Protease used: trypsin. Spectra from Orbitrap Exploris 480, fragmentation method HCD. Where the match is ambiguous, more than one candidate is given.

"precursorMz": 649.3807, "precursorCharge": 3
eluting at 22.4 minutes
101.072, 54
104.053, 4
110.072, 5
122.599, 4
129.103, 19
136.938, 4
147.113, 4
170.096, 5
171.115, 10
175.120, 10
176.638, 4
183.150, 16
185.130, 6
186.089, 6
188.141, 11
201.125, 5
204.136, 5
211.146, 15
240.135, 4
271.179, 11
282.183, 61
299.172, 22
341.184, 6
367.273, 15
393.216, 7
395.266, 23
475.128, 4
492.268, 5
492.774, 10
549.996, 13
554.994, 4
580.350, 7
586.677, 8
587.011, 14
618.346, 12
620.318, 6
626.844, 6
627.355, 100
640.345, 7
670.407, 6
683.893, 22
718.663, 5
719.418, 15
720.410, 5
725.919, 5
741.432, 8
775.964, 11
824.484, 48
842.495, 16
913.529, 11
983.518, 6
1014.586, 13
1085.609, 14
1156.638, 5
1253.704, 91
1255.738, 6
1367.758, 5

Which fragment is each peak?
147.113	y(1)
204.136	y(2)
670.407	y(7)
741.432	y(8)
842.495	y(9)
913.529	y(10)
1014.586	y(11)
1085.609	y(12)
1156.638	y(13)
1253.704	y(14)
627.355	y(14)++
683.893	y(15)++
719.418	y(16)++
775.964	y(17)++
824.484	y(18)++
549.996	y(18)+++
171.115	b(2)
299.172	b(3)
580.350	b(6)
129.103	y(1)-H2O
618.346	y(14)-H2O++
271.179	a(3)
183.150	PL-CO internal
185.130	LA internal
186.089	GQ internal
211.146	PL internal
240.135	PAA internal
282.183	PLA internal
341.184	PAAT internal
395.266	PLAL internal
101.072	immonium Q

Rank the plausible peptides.
IGQPLALPAATATAARPAAGK - 99%